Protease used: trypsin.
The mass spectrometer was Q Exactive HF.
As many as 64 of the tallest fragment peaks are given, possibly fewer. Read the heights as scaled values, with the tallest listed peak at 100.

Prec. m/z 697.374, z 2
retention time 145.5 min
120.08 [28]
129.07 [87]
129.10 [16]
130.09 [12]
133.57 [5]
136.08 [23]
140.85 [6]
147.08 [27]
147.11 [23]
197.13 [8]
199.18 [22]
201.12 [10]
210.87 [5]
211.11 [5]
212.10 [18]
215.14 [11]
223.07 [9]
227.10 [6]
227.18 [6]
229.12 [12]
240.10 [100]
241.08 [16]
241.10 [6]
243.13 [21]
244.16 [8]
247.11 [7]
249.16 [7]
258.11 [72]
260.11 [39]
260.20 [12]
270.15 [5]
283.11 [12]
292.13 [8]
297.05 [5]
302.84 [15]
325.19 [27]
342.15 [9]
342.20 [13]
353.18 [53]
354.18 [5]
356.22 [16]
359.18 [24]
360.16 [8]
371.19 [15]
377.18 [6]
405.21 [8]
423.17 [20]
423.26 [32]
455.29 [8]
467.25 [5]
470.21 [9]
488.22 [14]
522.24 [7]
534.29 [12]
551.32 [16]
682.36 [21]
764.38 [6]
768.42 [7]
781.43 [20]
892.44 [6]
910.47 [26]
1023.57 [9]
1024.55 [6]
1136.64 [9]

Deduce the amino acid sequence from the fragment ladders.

Precursor m/z 697.374, charge 2+, neutral mass 1392.733 Da.

y ladder (C-terminus first), start = water + proton (19.018):
y1 147.11: +128.09 = K
y2 260.20: +113.09 = L/I
y3 423.26: +163.06 = Y
y4 551.32: +128.06 = Q
y5 682.36: +131.04 = M
y6 781.43: +99.07 = V
y7 910.47: +129.04 = E
y8 1023.57: +113.10 = L/I
y9 1136.64: +113.07 = L/I
From the final y ion to the whole peptide (MH+): 257.10 = a mass that would fit A + W, or C(+57.02) + P, or E + Q

In the b series, reading runs from the N-terminus and begins at a proton (1.007):
b2 258.11: +257.10 = a mass that would fit A + W, or C(+57.02) + P, or E + Q
b3 371.19: +113.08 = L/I

From these steps alone: (257.10 Da)LLEVMQYLK. L stands for leucine or isoleucine, which have the same mass.

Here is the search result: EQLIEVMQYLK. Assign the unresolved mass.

257.10 = EQ (calculated 257.101)
Whole peptide: calculated 1392.732 Da, measured 1392.733.

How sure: 99%
Assigned peaks:
mz,ion
129.10,y1-18
130.09,y1-17
136.08,imm Y
147.11,y1
199.18,internal-LI-28
201.12,internal-EV-28
211.11,internal-EV-18
215.14,internal-IE-28
227.18,internal-LI
229.12,internal-EV
240.10,b2-18
241.08,b2-17
243.13,internal-IE
258.11,b2
260.11,internal-MQ
260.20,y2
292.13,internal-QY
342.20,internal-IEV
353.18,b3-18
356.22,internal-LIE
359.18,internal-VMQ
371.19,b3
405.21,internal-QYL
423.17,internal-MQY
423.26,y3
455.29,internal-LIEV
467.25,b4-17
488.22,internal-EVMQ
522.24,internal-VMQY
534.29,y4-17
551.32,y4
682.36,y5
781.43,y6
910.47,y7
1023.57,y8
1136.64,y9